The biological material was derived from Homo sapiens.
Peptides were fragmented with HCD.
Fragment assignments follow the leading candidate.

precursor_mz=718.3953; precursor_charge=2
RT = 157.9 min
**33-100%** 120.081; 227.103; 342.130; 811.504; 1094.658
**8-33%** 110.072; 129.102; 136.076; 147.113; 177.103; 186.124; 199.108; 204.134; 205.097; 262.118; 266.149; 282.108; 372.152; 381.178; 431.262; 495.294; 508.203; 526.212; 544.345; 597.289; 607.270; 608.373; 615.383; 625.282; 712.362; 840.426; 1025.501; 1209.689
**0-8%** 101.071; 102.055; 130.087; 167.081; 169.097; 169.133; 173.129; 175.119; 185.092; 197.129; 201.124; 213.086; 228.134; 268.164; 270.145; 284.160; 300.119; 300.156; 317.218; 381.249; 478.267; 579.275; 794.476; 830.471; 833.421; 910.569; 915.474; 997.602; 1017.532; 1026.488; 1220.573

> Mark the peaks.
147.113 -> y1; 204.134 -> y2; 317.218 -> y3; 431.262 -> y4; 544.345 -> y5; 615.383 -> y6; 811.504 -> y8; 910.569 -> y9; 997.602 -> y10; 1094.658 -> y11; 1209.689 -> y12; 227.103 -> b2; 342.130 -> b3; 526.212 -> b5; 625.282 -> b6; 129.102 -> y1-H2O; 130.087 -> y1-NH3; 186.124 -> y2-H2O; 794.476 -> y8-NH3; 508.203 -> b5-H2O; 607.270 -> b6-H2O; 199.108 -> a2; 597.289 -> a6; 167.081 -> PS-H2O internal; 169.133 -> VP-CO internal; 185.092 -> PS internal; 197.129 -> VP internal; 213.086 -> DP internal; 228.134 -> LN internal; 266.149 -> PSV-H2O internal; 268.164 -> PVA internal; 282.108 -> DPS-H2O internal; 284.160 -> PSV internal; 300.119 -> DPS internal; 381.249 -> PVAL internal; 495.294 -> PVALN internal; 608.373 -> PVALNI internal; 102.055 -> imm E

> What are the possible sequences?
PEDPSVPVALNIGK
Certainty: high

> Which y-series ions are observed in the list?
y1, y2, y3, y4, y5, y6, y8, y9, y10, y11 and y12.

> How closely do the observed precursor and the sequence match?
The deviation from the calculated m/z of 718.3932 is +2.9 ppm.